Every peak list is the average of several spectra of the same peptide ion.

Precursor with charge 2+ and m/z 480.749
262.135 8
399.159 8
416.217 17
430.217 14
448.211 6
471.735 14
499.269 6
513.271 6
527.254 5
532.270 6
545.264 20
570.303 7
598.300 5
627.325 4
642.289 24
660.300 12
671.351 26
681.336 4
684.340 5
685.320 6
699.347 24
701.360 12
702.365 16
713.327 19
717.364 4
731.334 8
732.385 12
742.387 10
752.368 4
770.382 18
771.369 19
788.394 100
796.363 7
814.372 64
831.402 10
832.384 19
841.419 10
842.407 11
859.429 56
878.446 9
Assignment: TASRPWDK (0.99)
Mods: none
Formula: C42H65N13O13
Bonds covered: 7 of 7
Stretches of unproven order: none
Fragment annotation:
262.135 8 y2
399.159 8 internal PWD
416.217 17 b4
430.217 14 y7^2
448.211 6 y3
471.735 14 p-18^2
499.269 6 ?
513.271 6 b5
527.254 5 y4-18
532.270 6 ?
545.264 20 y4
570.303 7 ?
598.300 5 ?
627.325 4 ?
642.289 24 ?
660.300 12 ?
671.351 26 a6
681.336 4 b6-18
684.340 5 y5-17
685.320 6 ?
699.347 24 b6
701.360 12 y5
702.365 16 ?
713.327 19 ?
717.364 4 ?
731.334 8 ?
732.385 12 ?
742.387 10 ?
752.368 4 ?
770.382 18 y6-18
771.369 19 y6-17
788.394 100 y6
796.363 7 b7-18
814.372 64 b7
831.402 10 ?
832.384 19 ?
841.419 10 y7-18
842.407 11 y7-17
859.429 56 y7
878.446 9 ?

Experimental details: Organism(s): Zea mays. Peptide fragmentation: CID.